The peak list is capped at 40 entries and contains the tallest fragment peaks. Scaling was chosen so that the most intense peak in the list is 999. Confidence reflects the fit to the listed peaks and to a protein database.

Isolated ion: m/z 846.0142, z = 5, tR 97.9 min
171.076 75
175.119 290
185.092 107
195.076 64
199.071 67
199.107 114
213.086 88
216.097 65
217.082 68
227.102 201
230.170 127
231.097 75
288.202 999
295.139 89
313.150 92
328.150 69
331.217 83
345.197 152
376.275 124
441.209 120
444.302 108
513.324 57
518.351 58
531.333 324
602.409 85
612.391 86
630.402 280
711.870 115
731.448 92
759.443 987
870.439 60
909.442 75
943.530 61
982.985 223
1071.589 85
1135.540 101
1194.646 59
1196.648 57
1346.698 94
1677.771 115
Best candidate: (+229.16)-TLSVEPSQQLDTASTEETDPETSQPEPNRPSELDLR
Confidence in the match: fairly confident
Next best: none
Molecular formula: C173[13C]4H286N47[15N]O71
Calculated mass: 4225.0349 Da
Error: -0.1 ppm
Matched intensity: 84%
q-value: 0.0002
Organism: Homo sapiens
Fragment matches: y1 = 175.119; y2 = 288.202; y10 = 1196.648; y12^2 = 711.870; y17^2 = 982.985; b1 = 331.217; b2 = 444.302; b3 = 531.333; b4 = 630.402; b5 = 759.443; b7 = 943.530; b8 = 1071.589; b3-H2O = 513.324; b4-H2O = 612.391; a4 = 602.409; a5 = 731.448; internal PS = 185.092; internal DT-H2O = 199.071; internal EP-CO = 199.107; internal DP = 213.086; internal SQ = 216.097; internal DT = 217.082; internal EP = 227.102; internal TE = 231.097; internal PSQ-H2O = 295.139; internal PSQ = 313.150; internal PET = 328.150; internal PSQQ = 441.209; cleaved tag = 230.170

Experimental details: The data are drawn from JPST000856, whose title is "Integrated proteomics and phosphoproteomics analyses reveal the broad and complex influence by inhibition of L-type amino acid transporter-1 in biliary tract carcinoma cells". Organism of origin: Homo sapiens. Conditions of this sample: strain: KKU-100; material: biliary tract cancer cells; extract: whole proteome. The digesting enzyme was trypsin. These spectra were measured on Q Exactive.